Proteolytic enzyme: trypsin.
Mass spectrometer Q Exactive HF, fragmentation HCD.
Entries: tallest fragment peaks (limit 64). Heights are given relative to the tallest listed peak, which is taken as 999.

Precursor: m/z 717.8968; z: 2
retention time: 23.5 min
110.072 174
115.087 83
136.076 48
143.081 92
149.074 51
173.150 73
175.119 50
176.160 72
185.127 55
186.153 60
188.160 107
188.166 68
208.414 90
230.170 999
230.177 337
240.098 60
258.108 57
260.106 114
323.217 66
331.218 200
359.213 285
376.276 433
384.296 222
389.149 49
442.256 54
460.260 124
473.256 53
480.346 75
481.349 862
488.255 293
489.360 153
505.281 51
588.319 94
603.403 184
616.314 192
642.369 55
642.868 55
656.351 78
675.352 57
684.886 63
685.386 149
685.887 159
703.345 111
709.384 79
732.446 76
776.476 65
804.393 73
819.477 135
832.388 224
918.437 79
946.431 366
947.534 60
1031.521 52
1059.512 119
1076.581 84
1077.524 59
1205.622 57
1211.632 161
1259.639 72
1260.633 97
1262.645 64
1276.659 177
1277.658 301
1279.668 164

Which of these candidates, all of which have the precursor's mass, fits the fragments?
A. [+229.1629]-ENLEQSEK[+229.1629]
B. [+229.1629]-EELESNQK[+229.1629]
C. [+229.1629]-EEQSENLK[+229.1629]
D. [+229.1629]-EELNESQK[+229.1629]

(C)

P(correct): 99%
Explained peaks:
  230.170 tag ion
  376.276 y1
  946.431 b6
  488.255 b2
  359.213 b1
  832.388 b5
  331.218 a1
  616.314 b3
  603.403 y3
  489.360 y2
  819.477 y5
  460.260 a2
  1059.512 b7
  703.345 b4
  588.319 a3
  1076.581 y7
  918.437 a6
  709.384 p-17^2
  732.446 y4
  804.393 a5
  947.534 y6
  675.352 a4
  1031.521 a7